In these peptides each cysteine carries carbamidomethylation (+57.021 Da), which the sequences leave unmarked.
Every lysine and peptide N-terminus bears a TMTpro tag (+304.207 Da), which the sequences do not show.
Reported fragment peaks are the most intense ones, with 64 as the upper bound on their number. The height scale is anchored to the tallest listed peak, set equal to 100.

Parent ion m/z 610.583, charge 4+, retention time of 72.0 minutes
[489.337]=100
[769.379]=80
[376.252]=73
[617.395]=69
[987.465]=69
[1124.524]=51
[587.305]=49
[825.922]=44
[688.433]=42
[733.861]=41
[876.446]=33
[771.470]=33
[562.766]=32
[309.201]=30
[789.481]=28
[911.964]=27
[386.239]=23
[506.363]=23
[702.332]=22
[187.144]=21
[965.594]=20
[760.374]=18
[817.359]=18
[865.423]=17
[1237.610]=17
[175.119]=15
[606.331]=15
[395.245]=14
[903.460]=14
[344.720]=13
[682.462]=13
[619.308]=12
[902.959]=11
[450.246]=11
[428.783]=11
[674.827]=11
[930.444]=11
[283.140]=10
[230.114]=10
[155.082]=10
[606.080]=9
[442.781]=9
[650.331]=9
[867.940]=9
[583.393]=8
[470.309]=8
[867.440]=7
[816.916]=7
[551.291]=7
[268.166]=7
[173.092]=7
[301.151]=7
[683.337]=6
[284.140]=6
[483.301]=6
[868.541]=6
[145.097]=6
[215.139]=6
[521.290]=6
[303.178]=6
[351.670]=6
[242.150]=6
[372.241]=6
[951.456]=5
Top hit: ALQATLATQLHGIDDHFQR (prob. 99%)
Modified residues: only the fixed ones
Calculated monoisotopic mass: 2438.2991 Da
Matched intensity: 81%
Cleavages seen: 18 of 18
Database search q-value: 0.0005
From protein: Glypican-1 (Gpc1, Q9QZF2)
Residues: 95-113
Taxon: Mus musculus
Precursor neutral mass: 2438.303 Da
Annotated peaks: int(AT-CO) 145.10 | int(AT-H2O) 155.08 | int(AT) 173.09 | y1 175.12 | int(TL-CO) 187.14 | int(TL) 215.14 | int(TQ) 230.11 | int(LQ) 242.15 | int(QAT-H2O) 283.14 | int(QAT) 301.15 | y2 303.18 | y5++ 351.67 | b1 376.25 | y3 450.25 | b2 489.34 | y9++ 562.77 | y4 587.31 | parent-H2O++++ 606.08 | parent-NH3++++ 606.33 | b3 617.40 | y10++ 619.31 | y11-NH3++ 674.83 | y11++ 683.34 | b4 688.43 | y5 702.33 | y12++ 733.86 | y13-H2O++ 760.37 | y13++ 769.38 | b5-H2O 771.47 | b5 789.48 | y14-H2O++ 816.92 | y6 817.36 | y14++ 825.92 | y15-H2O++ 867.44 | y15-NH3++ 867.94 | y15++ 876.45 | y16-H2O++ 902.96 | y16-NH3++ 903.46 | y16++ 911.96 | y7 930.44 | y8 987.47 | y9 1124.52 | y10 1237.61

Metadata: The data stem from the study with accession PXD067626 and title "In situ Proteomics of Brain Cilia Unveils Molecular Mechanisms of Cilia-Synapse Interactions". Sample source (organism): Mus musculus. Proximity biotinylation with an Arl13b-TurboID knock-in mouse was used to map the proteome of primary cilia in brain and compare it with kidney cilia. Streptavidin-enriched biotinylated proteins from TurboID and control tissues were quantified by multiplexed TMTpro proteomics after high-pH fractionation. Cleaved with trypsin. The technique used to fragment the peptides was HCD.